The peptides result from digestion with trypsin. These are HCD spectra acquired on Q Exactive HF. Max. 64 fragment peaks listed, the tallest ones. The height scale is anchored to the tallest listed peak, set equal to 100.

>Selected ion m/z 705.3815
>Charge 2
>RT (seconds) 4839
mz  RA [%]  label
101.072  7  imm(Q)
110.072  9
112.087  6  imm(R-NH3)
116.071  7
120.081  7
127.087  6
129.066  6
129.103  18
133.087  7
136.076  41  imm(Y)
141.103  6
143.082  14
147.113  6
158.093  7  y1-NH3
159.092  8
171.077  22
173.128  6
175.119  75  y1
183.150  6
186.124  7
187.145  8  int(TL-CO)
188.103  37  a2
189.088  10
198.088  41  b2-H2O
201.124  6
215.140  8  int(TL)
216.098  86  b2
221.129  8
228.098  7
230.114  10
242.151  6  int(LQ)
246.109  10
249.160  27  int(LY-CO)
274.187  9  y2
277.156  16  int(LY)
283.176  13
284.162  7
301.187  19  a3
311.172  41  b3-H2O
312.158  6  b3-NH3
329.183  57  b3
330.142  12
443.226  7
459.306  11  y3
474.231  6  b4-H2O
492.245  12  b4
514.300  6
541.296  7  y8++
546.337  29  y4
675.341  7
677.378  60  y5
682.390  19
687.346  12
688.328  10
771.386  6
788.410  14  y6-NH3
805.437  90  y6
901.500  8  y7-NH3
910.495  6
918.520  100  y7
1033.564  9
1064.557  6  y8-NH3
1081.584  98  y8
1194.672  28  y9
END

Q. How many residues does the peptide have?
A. Number of residues: 11.

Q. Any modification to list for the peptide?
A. Yes, the following: carbamidomethylation on K9.

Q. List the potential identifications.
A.
#1 NTLYLQMSK(cam)VR: high, 90%